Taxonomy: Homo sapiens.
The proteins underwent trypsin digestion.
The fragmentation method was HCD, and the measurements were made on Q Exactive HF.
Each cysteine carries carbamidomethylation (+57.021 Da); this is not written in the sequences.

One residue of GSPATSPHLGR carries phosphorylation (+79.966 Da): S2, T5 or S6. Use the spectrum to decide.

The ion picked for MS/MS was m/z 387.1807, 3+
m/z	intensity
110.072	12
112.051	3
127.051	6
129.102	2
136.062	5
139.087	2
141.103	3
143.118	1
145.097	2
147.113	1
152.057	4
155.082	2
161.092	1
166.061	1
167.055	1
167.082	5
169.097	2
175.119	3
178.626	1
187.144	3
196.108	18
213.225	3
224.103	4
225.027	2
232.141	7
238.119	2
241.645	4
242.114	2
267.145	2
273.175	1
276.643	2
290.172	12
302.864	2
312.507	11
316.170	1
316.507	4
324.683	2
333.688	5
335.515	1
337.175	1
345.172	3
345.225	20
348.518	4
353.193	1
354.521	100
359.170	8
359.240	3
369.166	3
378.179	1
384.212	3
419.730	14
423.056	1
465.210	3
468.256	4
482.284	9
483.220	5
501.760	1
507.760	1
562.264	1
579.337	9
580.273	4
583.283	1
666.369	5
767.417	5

The modification lies on S2, hence GS[+79.9663]PATSPHLGR. Looking at y8++ at 419.730, y9++ at 468.256 and y7 at 767.417, the match is with S2, not with T5. On the basis of y6++ at 333.688, y8++ at 419.730 and y7 at 767.417, the site that fits is S2, not S6.

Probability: 0.99
Fragment annotation:
110.072 Imm-H
127.051 b2-H3PO4
141.103 internal PA-CO
169.097 internal PA
175.119 y1
224.103 b3-H3PO4
225.027 b2
232.141 y2
241.645 y4++
290.172 y5++
312.507 y9+++
324.683 y6-H2O++
333.688 y6++
345.225 y3
354.521 precursor-H3PO4+++
359.170 b8-H3PO4++
384.212 y7++
419.730 y8++
468.256 y9++
482.284 y4
483.220 b6-H3PO4
579.337 y5
580.273 b7-H3PO4
666.369 y6
767.417 y7